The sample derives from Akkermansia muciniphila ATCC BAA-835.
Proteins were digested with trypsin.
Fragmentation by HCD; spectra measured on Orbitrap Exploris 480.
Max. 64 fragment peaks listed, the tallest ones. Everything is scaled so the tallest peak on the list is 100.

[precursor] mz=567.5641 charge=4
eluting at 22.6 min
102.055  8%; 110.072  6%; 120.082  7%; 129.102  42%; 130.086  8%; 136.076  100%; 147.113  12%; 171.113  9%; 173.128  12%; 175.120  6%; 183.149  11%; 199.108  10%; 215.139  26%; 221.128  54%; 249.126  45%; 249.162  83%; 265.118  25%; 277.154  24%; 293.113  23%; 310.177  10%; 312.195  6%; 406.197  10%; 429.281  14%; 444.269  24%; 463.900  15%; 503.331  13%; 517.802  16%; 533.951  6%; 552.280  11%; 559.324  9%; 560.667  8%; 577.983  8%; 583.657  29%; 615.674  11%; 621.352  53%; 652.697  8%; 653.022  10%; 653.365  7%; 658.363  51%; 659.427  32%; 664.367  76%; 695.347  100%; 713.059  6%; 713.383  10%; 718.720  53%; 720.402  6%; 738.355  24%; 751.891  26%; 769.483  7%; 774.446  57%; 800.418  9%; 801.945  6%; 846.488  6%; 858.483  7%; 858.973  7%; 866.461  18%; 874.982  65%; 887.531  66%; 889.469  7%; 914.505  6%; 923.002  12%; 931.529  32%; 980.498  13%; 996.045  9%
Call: LYELGGTRKGLVNKWNQYK 0.99
Modified residues: none
Formula: C104H163N29O28
Error: +2.2 ppm
Cleavages seen: 9 of 18
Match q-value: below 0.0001
Source protein: NADH-quinone oxidoreductase subunit I (nuoI, B2ULY5)
Protein positions: 169-187
Organism: Akkermansia muciniphila
Measured neutral mass: 2266.227 Da
Order not shown by the fragments: G5-V12, N13-K14, N16-Q17
Explained peaks:
- immonium Y, 136.076
- a2, 249.162
- y17^3, 664.367
- y15^2, 874.982
- y16^3, 621.352
- y18^3, 718.720
- y1-H2O, 129.102
- y16^2, 931.529
- y15^3, 583.657
- int(YE-CO), 265.118
- y5, 738.355
- b2, 277.154
- int(YE), 293.113
- y7, 980.498
- y1, 147.113
- y16-NH3^2, 923.002
- y4, 552.280
- b3, 406.197
- y2, 310.177
- y17^2, 996.045
- int(LG), 171.113
- immonium E, 102.055
- y1-NH3, 130.086
- b15^2, 858.483
- b17^3, 653.365